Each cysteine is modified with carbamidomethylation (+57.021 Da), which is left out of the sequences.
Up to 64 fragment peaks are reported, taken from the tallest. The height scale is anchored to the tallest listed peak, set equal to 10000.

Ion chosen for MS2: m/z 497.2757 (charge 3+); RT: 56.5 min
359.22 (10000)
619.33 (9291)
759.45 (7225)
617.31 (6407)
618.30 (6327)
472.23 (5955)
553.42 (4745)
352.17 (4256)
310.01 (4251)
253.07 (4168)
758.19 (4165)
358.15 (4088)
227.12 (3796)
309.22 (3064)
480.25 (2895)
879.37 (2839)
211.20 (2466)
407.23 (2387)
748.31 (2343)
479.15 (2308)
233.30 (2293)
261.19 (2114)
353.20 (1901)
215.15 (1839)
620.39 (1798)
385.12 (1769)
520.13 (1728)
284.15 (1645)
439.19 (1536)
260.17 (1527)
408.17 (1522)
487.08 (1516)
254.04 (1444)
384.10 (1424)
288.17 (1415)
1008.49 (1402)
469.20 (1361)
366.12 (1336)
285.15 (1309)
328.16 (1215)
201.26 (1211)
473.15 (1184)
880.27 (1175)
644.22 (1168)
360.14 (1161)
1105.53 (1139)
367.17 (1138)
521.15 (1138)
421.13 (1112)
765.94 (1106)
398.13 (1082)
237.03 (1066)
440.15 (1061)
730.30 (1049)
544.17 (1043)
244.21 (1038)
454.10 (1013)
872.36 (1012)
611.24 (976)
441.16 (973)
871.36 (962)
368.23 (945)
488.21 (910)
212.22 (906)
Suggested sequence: GIITPEMEFIAIR, confident, 99%
Modified residues: none
Molecular formula: C68H112N16O19S
Calculated mass: 1488.8010 Da
Error: +2.8 ppm
Explained intensity: 33%
Backbone bonds with an ion: 9 of 12
Protein's organism: Bacillus subtilis
Observed mass: 1488.805 Da
Residues whose order the peaks leave open: G1-I3, I12-R13
Peak identities: y3 at 359.22 | y5 at 619.33 | y4 at 472.23 | y9^2 at 553.42 | y7 at 879.37 | y6 at 748.31 | y5 13C at 620.39 | b4 at 385.12 | b3 at 284.15 | y2 at 288.17 | y8 at 1008.49 | y4 13C at 473.15 | y7 13C at 880.27 | y3 13C at 360.14 | y9 at 1105.53 | b6 at 611.24 | b8 at 871.36

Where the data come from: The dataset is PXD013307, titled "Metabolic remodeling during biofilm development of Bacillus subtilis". Material from Bacillus subtilis subsp. subtilis NCIB 3610 = ATCC 6051 = DSM 10 was analysed. Recorded for this sample: strain: NCIB 3610; material: pellicle biofilm cells; time: 28 h. Digestion of the proteins employed trypsin. Fragmentation technique: HCD. Fragment tolerance: 0.5 m/z.